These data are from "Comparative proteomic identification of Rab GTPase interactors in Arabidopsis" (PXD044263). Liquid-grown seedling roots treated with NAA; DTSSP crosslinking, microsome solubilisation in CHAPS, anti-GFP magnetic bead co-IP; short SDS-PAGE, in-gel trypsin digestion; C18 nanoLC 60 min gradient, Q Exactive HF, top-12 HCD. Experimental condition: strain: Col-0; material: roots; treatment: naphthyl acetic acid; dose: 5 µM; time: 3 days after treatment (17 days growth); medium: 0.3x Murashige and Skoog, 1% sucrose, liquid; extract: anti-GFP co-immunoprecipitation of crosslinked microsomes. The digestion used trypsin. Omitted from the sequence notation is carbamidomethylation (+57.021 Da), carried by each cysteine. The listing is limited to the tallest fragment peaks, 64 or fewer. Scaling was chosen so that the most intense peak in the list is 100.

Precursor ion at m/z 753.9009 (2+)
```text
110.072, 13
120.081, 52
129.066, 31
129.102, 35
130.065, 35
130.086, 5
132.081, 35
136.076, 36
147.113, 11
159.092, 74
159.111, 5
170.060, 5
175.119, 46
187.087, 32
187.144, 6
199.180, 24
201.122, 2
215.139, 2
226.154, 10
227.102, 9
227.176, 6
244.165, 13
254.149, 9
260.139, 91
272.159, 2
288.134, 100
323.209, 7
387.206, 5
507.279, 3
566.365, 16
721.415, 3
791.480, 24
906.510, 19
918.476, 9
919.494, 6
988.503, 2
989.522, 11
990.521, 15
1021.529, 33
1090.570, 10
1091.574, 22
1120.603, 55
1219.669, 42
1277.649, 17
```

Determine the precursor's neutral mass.
Using (m/z − 1.00728) × 2, the mass is 1505.787 Da.

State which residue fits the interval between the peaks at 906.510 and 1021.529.
The interval measures 115.019 and matches aspartate (D), residue mass 115.027.

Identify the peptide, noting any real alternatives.
1) TWVVDDNYLLLR, probability 0.99

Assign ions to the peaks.
* 136.076 = imm. Y
* 159.092 = imm. W
* 175.119 = y1
* 199.180 = internal-LL-CO
* 227.176 = internal-LL
* 260.139 = a2
* 288.134 = b2
* 387.206 = b3
* 791.480 = y6
* 906.510 = y7
* 1021.529 = y8
* 1120.603 = y9
* 1219.669 = y10